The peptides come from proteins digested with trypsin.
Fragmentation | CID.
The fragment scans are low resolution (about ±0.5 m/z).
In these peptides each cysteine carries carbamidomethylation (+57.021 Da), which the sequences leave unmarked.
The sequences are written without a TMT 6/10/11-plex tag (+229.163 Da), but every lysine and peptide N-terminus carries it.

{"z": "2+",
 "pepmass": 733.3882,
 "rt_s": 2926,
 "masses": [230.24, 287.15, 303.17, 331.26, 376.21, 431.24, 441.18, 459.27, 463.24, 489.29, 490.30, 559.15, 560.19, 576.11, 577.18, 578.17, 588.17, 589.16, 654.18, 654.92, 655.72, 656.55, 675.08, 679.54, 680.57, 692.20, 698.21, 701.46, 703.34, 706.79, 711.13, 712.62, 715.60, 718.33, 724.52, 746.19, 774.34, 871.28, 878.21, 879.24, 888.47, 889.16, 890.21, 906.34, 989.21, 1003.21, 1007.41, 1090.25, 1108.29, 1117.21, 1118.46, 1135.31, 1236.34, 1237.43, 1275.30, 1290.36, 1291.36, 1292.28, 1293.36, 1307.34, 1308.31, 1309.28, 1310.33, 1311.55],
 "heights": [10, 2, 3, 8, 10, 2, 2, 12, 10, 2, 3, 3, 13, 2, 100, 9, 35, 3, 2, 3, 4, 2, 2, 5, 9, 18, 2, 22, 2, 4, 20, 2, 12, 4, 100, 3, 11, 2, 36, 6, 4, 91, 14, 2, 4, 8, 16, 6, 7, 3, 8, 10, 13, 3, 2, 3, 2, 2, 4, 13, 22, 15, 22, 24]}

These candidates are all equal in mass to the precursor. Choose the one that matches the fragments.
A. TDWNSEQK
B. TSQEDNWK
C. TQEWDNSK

C fits best. b and y ions matched: 5 for A, 5 for B and 14 for C.

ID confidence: near certain
Identified fragments: {"376.21": "y1", "463.24": "y2", "577.18": "y3", "692.20": "y4", "878.21": "y5", "1007.41": "y6", "1135.31": "y7", "331.26": "b1", "459.27": "b2", "588.17": "b3", "774.34": "b4", "889.16": "b5", "1003.21": "b6", "1090.25": "b7", "675.08": "y4-NH3", "989.21": "y6-H2O", "1118.46": "y7-NH3", "441.18": "b2-H2O", "871.28": "b5-H2O", "303.17": "a1", "431.24": "a2", "746.19": "a4", "560.19": "a3 or y3-NH3", "724.52": "parent-H2O(2+)", "578.17": "y3 isotope", "589.16": "b3 isotope", "879.24": "y5 isotope", "890.21": "b5 isotope"}